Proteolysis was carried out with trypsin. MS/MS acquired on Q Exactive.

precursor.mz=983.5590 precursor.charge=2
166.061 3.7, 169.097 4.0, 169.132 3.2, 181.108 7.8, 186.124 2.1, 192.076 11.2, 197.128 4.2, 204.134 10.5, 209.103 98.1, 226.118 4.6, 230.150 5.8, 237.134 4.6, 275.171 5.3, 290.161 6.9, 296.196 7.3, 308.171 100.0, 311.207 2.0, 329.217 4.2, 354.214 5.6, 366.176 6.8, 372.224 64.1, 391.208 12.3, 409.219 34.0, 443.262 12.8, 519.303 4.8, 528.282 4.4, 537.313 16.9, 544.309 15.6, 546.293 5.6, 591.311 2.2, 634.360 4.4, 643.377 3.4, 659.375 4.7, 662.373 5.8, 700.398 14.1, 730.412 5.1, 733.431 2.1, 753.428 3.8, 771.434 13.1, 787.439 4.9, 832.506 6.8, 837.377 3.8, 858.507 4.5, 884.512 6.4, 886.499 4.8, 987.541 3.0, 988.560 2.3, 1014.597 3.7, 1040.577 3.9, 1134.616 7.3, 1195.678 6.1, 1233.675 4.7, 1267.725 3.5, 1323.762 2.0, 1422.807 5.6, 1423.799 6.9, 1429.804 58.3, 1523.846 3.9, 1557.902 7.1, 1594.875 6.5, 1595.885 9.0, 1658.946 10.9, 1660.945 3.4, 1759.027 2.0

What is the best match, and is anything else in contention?
1. AHVTKPVVSYIAGVTAPAGK, confident, 99%

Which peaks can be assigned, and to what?
169.097 -> internal AP, 169.132 -> internal PV-CO, 181.108 -> a(2), 186.124 -> y(2)-H2O, 197.128 -> internal PV, 204.134 -> y(2), 209.103 -> b(2), 226.118 -> internal PAG, 230.150 -> internal TK, 237.134 -> internal HV, 275.171 -> y(3), 290.161 -> b(3)-H2O, 296.196 -> internal PVV, 308.171 -> b(3), 311.207 -> internal VTK-H2O, 329.217 -> internal VTK, 354.214 -> y(4)-H2O, 372.224 -> y(4), 391.208 -> b(4)-H2O, 409.219 -> b(4), 443.262 -> y(5), 519.303 -> b(5)-H2O, 537.313 -> b(5), 544.309 -> y(6), 546.293 -> internal PVVSY, 634.360 -> b(6), 643.377 -> y(7), 659.375 -> internal PVVSYI, 662.373 -> b(13)²⁺, 700.398 -> y(8), 733.431 -> b(7), 753.428 -> y(9)-H2O, 771.434 -> y(9), 832.506 -> b(8), 884.512 -> y(10), 1134.616 -> y(12), 1195.678 -> b(11), 1233.675 -> y(13), 1422.807 -> b(14), 1423.799 -> b(14) isotope, 1429.804 -> y(15), 1523.846 -> b(15), 1557.902 -> y(16), 1658.946 -> y(17)

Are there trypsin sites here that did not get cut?
None.